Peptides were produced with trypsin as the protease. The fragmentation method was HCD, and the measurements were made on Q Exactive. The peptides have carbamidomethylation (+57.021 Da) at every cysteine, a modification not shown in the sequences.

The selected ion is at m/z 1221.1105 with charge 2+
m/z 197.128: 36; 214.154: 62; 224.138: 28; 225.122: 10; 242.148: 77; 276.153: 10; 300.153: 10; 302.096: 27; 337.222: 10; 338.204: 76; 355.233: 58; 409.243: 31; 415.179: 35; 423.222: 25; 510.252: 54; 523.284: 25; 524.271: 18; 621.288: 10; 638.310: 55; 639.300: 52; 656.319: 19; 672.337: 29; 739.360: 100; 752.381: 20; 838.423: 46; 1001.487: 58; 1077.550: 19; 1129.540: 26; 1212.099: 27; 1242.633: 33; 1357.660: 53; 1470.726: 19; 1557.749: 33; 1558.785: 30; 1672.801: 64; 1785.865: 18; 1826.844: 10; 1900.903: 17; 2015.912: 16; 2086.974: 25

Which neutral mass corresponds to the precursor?
2440.206 Da, obtained as 2 × (m/z − 1.00728).

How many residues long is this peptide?
Length: 21 residues.

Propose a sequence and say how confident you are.
QLLADDIDSLDLQYVTQSFEK - 99%

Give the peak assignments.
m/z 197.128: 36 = unassigned; 214.154: 62 = a2; 224.138: 28 = b2-H2O; 225.122: 10 = b2-NH3; 242.148: 77 = b2; 276.153: 10 = y2; 300.153: 10 = LAD internal; 302.096: 27 = ADD internal; 337.222: 10 = b3-H2O; 338.204: 76 = b3-NH3; 355.233: 58 = b3; 409.243: 31 = b4-NH3; 415.179: 35 = LADD internal; 423.222: 25 = y3; 510.252: 54 = y4; 523.284: 25 = b5-H2O; 524.271: 18 = b5-NH3; 621.288: 10 = y5-NH3; 638.310: 55 = y5; 639.300: 52 = b6-NH3; 656.319: 19 = b6; 672.337: 29 = unassigned; 739.360: 100 = y6; 752.381: 20 = b7-NH3; 838.423: 46 = y7; 1001.487: 58 = y8; 1077.550: 19 = unassigned; 1129.540: 26 = y9; 1212.099: 27 = precursor-H2O++; 1242.633: 33 = y10; 1357.660: 53 = y11; 1470.726: 19 = y12; 1557.749: 33 = y13; 1558.785: 30 = unassigned; 1672.801: 64 = y14; 1785.865: 18 = y15; 1826.844: 10 = unassigned; 1900.903: 17 = y16; 2015.912: 16 = y17; 2086.974: 25 = y18

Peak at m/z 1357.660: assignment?
What appears at m/z 1357.660 is y11, namely the last 11 residues (DLQYVTQSFEK), charge 1+.

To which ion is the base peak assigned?
m/z: 739.360 | Ion: y6 | Description: the last 6 residues (TQSFEK), charge 1+

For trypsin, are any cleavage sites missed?
None present.

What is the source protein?
UDP-N-acetylglucosamine diphosphorylase (TRIADDRAFT_20208, B3RKP9, Trichoplax adhaerens), residues 34 to 54.